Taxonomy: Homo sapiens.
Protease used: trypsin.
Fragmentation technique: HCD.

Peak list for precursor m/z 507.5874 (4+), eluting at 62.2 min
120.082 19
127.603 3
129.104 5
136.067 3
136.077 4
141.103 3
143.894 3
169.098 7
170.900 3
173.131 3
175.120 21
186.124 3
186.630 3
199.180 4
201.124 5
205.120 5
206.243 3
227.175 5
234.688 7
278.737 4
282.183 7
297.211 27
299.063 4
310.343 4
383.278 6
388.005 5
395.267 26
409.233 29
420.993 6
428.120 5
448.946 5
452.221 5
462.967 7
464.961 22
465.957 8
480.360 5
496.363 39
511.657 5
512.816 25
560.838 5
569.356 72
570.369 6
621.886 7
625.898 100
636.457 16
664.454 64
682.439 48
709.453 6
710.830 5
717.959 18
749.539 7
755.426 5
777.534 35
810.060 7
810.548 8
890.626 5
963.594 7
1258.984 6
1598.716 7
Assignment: LRLLPALLILRAFKPHR (high, 99%)
PTMs: none | Molecular formula: C97H167N29O18 | Protein: GTP-binding protein Di-Ras3 (DIRAS3, O95661) | Organism: Homo sapiens | Neutral mass: 2026.320 Da | Order not fixed by the main ion series: L1-L3, L10-K14, P15-H16
Assigned peaks: [(175.120, "y1+"), (409.233, "y3+"), (205.120, "y3++"), (512.816, "y8++"), (569.356, "y9++"), (625.898, "y10++"), (682.439, "y11++"), (717.959, "y12++"), (383.278, "b3+"), (496.363, "b4+"), (297.211, "b5++"), (664.454, "b6+"), (777.534, "b7+"), (890.626, "b8+"), (560.838, "y9-NH3++"), (709.453, "y12-NH3++"), (636.457, "a6+"), (749.539, "a7+"), (141.103, "internal-PA-CO"), (169.098, "internal-PA"), (199.180, "internal-LL-CO"), (227.175, "internal-LL"), (282.183, "internal-LPA"), (395.267, "internal-LLPA"), (120.082, "Imm-F")]